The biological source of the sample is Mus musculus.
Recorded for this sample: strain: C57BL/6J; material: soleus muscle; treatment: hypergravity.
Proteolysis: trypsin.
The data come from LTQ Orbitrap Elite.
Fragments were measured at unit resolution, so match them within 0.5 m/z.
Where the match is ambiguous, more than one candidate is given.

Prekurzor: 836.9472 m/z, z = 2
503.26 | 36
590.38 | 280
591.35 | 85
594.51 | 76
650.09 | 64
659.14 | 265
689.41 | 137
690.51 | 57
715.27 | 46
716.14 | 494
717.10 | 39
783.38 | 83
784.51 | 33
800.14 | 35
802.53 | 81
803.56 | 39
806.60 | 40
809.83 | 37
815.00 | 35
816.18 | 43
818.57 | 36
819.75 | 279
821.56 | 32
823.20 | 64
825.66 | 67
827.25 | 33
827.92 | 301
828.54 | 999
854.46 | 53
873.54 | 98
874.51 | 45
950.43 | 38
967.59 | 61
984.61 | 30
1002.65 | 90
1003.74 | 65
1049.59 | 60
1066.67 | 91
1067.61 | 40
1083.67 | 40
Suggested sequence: QLDEK(cam)EALVSQLSR (leaning) / QLDE(cam)KEALVSQLSR (doubtful)
Too few site-determining ions to place the modification firmly.
Precursor neutral mass: 1671.880 Da
Interpreted peaks (best match):
503.26 → y4
590.38 → y5
689.41 → y6
802.53 → y7
873.54 → y8
1002.65 → y9
594.51 → y10(2+)
659.14 → y11(2+)
716.14 → y12(2+)
1083.67 → b9
783.38 → b6-NH3
854.46 → b7-NH3
967.59 → b8-NH3
1066.67 → b9-NH3
827.92 → precursor-H2O(2+)
591.35 → y5 13C
690.51 → y6 13C
803.56 → y7 13C
874.51 → y8 13C
1003.74 → y9 13C
1067.61 → b9-NH3 13C